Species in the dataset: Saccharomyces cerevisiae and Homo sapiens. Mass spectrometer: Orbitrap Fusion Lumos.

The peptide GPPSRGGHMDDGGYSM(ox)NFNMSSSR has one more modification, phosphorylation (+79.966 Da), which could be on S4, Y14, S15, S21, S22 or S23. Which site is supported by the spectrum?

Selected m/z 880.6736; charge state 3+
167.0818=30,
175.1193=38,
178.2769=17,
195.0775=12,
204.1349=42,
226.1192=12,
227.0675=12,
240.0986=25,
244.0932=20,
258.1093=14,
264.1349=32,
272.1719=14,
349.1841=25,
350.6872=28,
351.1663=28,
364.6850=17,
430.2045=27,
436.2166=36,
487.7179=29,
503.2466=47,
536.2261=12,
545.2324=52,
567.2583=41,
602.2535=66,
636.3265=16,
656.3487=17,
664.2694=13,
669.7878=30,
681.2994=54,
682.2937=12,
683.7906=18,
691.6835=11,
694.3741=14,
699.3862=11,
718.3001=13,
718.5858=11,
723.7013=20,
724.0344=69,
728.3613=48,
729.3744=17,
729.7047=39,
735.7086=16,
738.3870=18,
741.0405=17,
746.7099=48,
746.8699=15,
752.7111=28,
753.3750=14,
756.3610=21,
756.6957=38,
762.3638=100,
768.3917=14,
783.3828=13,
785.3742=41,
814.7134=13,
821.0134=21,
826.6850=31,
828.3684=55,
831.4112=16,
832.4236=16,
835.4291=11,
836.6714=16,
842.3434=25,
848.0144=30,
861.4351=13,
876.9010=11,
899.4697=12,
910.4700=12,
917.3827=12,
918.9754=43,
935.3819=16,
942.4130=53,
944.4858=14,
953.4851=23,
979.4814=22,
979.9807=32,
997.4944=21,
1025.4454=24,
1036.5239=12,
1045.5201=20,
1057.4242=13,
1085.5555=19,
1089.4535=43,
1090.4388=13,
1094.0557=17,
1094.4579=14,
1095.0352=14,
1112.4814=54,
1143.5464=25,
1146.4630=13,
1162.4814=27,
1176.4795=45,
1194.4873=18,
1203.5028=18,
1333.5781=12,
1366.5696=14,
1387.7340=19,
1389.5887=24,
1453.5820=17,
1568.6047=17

S4 accounts for y13 at 1453.5820 and y14 at 1568.6047, which Y14 cannot do. On the basis of y10 at 1176.4795 and y14 at 1568.6047, the site that fits is S4, not S15. ion(s): y6 at 681.2994, y7 at 828.3684 and y8 at 942.4130 | fits: S4 | does not fit: S21. The modification lies on S4, hence GPPS(ph)RGGHMDDGGYSM(ox)NFNMSSSR.

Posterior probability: 0.99
Annotated peaks:
- 175.1193: y1
- 349.1841: y3
- 436.2166: y4
- 567.2583: y5
- 681.2994: y6
- 828.3684: y7
- 942.4130: y8
- 1089.4535: y9
- 545.2324: y9++
- 1176.4795: y10
- 1453.5820: y13
- 1568.6047: y14
- 664.2694: y6-NH3
- 1025.4454: y9-CH4SO
- 536.2261: y9-H2O++
- 1112.4814: y10-CH4SO
- 1389.5887: y13-CH4SO
- 718.3001: y13-H2O++
- 1194.4873: y22-H3PO4++
- 728.3613: b8-H3PO4
- 364.6850: b8-H3PO4++
- 430.2045: b9-H3PO4++
- 487.7179: b10-H3PO4++
- 1203.5028: b13-H3PO4
- 602.2535: b13-H3PO4++
- 1366.5696: b14-H3PO4
- 683.7906: b14-H3PO4++
- 848.0144: parent-H3PO4+++
- 682.2937: y6 isotope
- 729.3744: b8-H3PO4 isotope
- 1090.4388: y9 isotope